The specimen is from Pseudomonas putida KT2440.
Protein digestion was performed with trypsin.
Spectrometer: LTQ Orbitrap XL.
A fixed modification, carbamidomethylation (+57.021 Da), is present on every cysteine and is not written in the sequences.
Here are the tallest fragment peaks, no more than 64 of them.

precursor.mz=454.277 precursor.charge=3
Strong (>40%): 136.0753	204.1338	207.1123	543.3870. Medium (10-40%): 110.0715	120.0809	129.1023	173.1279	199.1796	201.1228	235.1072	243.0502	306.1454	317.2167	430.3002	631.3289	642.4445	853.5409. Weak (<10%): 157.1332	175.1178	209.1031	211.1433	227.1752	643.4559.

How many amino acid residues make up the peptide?
Residue count: 14.

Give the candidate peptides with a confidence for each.
AYAALGATVLLLGK 0.99

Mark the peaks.
y1-H2O 129.1023 | Imm-Y 136.0753 | int(TV-CO) 173.1279 | int(LL-CO) 199.1796 | int(TV) 201.1228 | y2 204.1338 | a2 207.1123 | int(LL) 227.1752 | b2 235.1072 | b3 306.1454 | y3 317.2167 | y4 430.3002 | y5 543.3870 | y6 642.4445 | y9-H2O 853.5409

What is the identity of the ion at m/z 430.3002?
Ion: y4. m/z: 430.3002. Corresponds to the last 4 residues (LLGK), charge 1+.

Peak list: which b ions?
b2 and b3.

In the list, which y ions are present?
y2, y3, y4, y5 and y6.